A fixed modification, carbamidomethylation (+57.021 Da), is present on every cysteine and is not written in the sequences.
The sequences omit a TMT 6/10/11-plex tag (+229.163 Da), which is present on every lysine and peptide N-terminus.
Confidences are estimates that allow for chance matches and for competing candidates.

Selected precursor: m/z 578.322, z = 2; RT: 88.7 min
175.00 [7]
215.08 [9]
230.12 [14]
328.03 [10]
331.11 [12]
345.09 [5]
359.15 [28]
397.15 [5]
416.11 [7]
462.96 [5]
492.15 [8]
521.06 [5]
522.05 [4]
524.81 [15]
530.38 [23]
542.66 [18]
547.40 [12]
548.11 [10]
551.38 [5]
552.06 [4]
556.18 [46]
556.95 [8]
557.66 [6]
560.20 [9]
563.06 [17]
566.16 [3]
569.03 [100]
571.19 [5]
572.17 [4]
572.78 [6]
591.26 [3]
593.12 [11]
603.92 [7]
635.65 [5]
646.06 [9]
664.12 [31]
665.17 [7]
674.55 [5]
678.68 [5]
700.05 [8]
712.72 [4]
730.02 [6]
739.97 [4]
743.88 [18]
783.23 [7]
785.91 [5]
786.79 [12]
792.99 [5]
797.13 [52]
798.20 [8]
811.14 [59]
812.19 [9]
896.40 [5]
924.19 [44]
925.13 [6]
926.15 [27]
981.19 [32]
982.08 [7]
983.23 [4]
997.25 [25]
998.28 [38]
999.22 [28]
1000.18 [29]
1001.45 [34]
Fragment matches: 175.00 = y1, 328.03 = y3-NH3, 331.11 = a1, 345.09 = y3, 359.15 = b1, 416.11 = b2, 492.15 = y4, 563.06 = b3, 569.03 = precursor-H2O^2, 593.12 = y5, 646.06 = b4-H2O, 664.12 = b4, 665.17 = b4 13C, 783.23 = a5, 797.13 = y7, 798.20 = y7 13C, 811.14 = b5, 812.19 = b5 13C, 924.19 = b6, 925.13 = b6 13C, 981.19 = b7, 982.08 = b7 13C
Assignment: EGFTFLGR [high]
Modifications: only the fixed ones; Formula: C51[13C]4H83N12[15N]O14; Monoisotopic mass: 1154.6287 Da; Backbone bonds with an ion: 7 of 7; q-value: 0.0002; Taxon: Mus musculus; Measured neutral mass: 1154.629 Da; Order not fixed by the main ion series: none

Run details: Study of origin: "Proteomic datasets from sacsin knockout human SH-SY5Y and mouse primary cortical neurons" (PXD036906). The specimen is from Mus musculus. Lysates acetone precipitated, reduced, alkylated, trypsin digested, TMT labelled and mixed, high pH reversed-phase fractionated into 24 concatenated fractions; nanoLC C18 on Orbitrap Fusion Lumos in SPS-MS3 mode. Proteins were proteolysed with trypsin. Fragmented using CID. Fragment tolerance: 0.5 m/z.